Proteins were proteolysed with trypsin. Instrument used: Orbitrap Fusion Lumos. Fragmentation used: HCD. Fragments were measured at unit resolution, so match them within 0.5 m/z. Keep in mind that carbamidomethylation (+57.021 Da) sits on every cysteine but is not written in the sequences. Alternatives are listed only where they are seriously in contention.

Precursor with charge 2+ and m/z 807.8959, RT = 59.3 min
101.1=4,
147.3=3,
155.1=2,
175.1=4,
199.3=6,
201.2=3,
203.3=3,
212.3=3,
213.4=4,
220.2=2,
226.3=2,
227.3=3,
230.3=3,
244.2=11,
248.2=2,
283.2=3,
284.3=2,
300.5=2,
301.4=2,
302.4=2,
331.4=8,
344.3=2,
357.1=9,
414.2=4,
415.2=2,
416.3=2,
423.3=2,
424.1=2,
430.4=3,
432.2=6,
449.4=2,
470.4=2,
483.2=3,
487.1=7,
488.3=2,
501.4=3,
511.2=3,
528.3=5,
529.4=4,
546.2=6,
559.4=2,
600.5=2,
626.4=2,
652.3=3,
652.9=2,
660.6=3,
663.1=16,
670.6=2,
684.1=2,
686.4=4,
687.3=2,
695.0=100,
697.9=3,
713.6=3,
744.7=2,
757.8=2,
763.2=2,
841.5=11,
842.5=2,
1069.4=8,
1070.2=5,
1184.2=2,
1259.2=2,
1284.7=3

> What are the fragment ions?
147.3	y1
430.4	y3
600.5	y5
841.5	y8
1069.4	y10
1284.7	y12
331.4	b3
432.2	b4
546.2	b5
470.4	y4-NH3
414.2	b4-H2O
528.3	b5-H2O
626.4	b6-NH3
175.1	a2
842.5	y8 isotope

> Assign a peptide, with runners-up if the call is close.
{"MAQTNPMPGSLGPWK": "98%"}

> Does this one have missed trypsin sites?
No.

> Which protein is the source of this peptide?
Beta-A3/A1-crystallin (Q61445), residues 18 to 32; the same sequence is also encoded elsewhere (other genes: 1).